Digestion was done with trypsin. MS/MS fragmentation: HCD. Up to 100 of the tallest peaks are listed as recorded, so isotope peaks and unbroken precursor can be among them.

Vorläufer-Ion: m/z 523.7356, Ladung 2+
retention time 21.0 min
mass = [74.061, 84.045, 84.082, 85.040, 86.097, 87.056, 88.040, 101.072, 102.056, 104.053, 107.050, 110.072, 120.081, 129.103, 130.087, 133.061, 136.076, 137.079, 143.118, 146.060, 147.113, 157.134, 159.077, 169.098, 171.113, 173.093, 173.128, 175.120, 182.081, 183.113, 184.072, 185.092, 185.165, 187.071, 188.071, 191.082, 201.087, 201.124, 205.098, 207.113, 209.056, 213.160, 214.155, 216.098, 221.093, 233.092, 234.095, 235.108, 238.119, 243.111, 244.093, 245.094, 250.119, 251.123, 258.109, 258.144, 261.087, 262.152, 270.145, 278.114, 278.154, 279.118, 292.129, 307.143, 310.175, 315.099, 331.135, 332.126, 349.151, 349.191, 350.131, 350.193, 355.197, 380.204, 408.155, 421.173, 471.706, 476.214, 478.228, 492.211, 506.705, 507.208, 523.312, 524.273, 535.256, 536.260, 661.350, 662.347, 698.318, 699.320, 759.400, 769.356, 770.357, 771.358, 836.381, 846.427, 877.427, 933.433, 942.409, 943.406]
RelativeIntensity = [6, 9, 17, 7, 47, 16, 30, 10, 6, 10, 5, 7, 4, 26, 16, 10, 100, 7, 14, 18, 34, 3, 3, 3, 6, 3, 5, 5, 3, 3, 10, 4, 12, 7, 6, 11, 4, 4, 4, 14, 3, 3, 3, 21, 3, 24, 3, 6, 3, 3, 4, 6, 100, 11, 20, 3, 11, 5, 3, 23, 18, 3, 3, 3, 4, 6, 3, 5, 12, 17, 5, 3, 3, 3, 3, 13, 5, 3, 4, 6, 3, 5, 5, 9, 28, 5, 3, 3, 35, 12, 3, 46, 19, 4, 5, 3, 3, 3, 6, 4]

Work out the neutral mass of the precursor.
(m/z − 1.00728) × 2 = 1045.457 Da.

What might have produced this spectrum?
NYAYGEAMK - near certain

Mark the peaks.
imm E-H2O	84.045
imm K-NH3	84.082
a1	87.056
imm E	102.056
imm M	104.053
y1-H2O	129.103
y1-NH3	130.087
imm Y	136.076
imm Y 13C	137.079
y1	147.113
internal-GE-CO	159.077
internal-EA-CO	173.093
internal-GE	187.071
internal-EA	201.087
internal-YA-CO	207.113
internal-YG	221.093
internal-YA	235.108
a2	250.119
a2 13C	251.123
internal-GEA	258.109
b2-NH3	261.087
b2	278.114
y2	278.154
b2 13C	279.118
internal-AYG	292.129
b3-NH3	332.126
b3	349.151
y3	349.191
y3 13C	350.193
internal-AYGE	421.173
y5	535.256
y5 13C	536.260
y6	698.318
y6 13C	699.320
y7	769.356
y7 13C	770.357
y7 13C2	771.358

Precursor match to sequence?
We calculate m/z 523.7342, so the error is +2.6 ppm.

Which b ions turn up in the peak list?
b2 and b3.